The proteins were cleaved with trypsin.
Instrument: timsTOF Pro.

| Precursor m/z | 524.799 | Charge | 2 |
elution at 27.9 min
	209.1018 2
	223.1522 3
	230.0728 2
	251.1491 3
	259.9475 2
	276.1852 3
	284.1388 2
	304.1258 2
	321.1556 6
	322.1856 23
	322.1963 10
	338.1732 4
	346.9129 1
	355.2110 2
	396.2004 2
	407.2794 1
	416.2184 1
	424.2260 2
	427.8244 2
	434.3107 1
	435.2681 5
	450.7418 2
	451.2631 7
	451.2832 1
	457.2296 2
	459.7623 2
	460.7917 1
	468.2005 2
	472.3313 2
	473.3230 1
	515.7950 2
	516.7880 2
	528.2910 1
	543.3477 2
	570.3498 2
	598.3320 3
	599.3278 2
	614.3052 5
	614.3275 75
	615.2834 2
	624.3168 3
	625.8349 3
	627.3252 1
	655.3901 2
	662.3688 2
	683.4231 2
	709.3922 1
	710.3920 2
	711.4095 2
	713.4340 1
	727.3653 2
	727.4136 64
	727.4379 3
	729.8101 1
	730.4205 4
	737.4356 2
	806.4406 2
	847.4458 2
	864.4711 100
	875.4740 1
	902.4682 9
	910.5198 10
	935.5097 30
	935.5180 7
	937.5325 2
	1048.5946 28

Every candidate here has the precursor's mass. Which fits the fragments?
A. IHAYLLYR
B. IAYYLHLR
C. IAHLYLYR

IAHLYLYR, listed as C.

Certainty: 0.99
Explained peaks: 864.4711 is y(6); 614.3275 is y(4); 727.4136 is y(5); 935.5097 is y(7); 1048.5946 is prec; 322.1856 is b(3); 451.2631 is y(3); 321.1556 is y(2)-NH3; 435.2681 is b(4); 223.1522 is int(HL-CO); 251.1491 is int(HL); 598.3320 is b(5); 209.1018 is int(AH); 515.7950 is prec-H2O(2+); 710.3920 is y(5)-NH3; 711.4095 is b(6); 847.4458 is y(6)-NH3; 424.2260 is y(6)-NH3(2+); 683.4231 is a(6)